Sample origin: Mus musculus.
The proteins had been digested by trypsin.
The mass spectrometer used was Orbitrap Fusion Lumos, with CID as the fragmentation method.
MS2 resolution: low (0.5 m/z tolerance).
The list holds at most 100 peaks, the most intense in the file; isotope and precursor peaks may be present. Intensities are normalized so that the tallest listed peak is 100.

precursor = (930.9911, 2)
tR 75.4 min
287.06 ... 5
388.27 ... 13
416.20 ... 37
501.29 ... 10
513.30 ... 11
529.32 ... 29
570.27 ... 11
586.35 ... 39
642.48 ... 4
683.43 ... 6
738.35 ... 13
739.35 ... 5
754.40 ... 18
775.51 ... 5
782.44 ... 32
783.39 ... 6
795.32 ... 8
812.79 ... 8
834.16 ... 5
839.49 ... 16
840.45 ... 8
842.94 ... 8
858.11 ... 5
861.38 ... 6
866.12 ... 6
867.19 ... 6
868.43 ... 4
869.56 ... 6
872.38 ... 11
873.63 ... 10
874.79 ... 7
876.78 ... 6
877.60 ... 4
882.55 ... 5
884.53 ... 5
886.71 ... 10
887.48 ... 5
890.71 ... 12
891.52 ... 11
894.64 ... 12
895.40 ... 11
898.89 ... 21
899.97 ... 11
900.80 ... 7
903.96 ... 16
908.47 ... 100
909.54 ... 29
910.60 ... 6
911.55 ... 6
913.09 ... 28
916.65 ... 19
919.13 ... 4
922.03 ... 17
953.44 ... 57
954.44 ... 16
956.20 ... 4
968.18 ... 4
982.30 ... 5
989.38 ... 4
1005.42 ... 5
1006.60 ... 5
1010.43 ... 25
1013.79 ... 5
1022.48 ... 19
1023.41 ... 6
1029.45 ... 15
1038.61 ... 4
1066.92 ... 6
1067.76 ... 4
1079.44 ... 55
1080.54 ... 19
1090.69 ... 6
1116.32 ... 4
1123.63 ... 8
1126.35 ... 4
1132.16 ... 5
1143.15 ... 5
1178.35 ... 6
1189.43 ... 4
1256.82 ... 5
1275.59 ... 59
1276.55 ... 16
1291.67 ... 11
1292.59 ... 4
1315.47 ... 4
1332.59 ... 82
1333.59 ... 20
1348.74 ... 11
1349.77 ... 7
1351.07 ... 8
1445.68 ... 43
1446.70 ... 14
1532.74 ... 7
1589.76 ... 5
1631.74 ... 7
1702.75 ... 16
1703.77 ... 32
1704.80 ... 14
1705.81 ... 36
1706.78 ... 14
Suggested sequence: [TMT6plex]-GELGPVGNP[Oxidation]GPAGP[Oxidation]AGPR (confidence 0.75); alternatively something else (confidence 0.25)
Neutral mass: 1859.968 Da
Fragment assignments: 513.30 = y5, 570.27 = y6, 738.35 = y8, 795.32 = y9, 908.47 = y10, 1022.48 = y11, 1079.44 = y12, 1275.59 = y14, 1332.59 = y15, 1445.68 = y16, 287.06 = b1, 416.20 = b2, 529.32 = b3, 586.35 = b4, 683.43 = b5, 782.44 = b6, 839.49 = b7, 953.44 = b8, 1123.63 = b10, 1291.67 = b12, 1348.74 = b13, 1532.74 = b15, 1589.76 = b16, 1005.42 = y11-NH3, 388.27 = a2, 501.29 = a3, 754.40 = a6, 1038.61 = a9, 922.03 = precursor-H2O^2, 739.35 = y8 M+1, 783.39 = b6 M+1, 840.45 = b7 M+1, 909.54 = y10 M+1, 954.44 = b8 M+1, 1023.41 = y11 M+1, 1080.54 = y12 M+1, 1276.55 = y14 M+1, 1292.59 = b12 M+1, 1333.59 = y15 M+1, 1349.77 = b13 M+1, 1446.70 = y16 M+1